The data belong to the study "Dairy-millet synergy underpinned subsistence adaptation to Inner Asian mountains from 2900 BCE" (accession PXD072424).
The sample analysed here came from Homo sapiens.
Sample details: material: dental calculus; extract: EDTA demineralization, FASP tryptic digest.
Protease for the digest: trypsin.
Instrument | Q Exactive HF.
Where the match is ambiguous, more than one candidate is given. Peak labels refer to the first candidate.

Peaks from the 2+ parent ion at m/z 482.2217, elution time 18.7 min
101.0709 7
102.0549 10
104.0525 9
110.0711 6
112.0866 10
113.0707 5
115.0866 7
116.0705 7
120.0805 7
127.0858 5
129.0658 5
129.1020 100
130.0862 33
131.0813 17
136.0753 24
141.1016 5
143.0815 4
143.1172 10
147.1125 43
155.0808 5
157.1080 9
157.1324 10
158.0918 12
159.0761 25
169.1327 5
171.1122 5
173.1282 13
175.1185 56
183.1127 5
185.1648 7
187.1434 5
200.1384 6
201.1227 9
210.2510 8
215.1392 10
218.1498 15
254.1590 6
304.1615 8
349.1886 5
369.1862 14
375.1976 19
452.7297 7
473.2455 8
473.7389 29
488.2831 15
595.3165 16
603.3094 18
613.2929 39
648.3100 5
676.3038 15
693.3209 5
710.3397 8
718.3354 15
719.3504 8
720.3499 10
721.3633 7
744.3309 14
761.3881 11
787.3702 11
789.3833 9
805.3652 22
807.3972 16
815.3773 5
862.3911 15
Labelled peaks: {"175.1185": "y1", "488.2831": "y4", "603.3094": "y5", "718.3354": "y6", "805.3652": "y7", "159.0761": "b2", "157.1080": "y1-H2O", "158.0918": "y1-NH3", "131.0813": "a2", "102.0549": "imm E", "112.0866": "imm R-NH3"}
Putative peptide: SASDDEIAR
Confidence in the match: 99%
PTMs: none | Theoretical neutral mass: 962.4305 Da | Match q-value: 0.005 | Specificity: one end was not made by the enzyme | Stretches of unproven order: S1-A2, E6-A8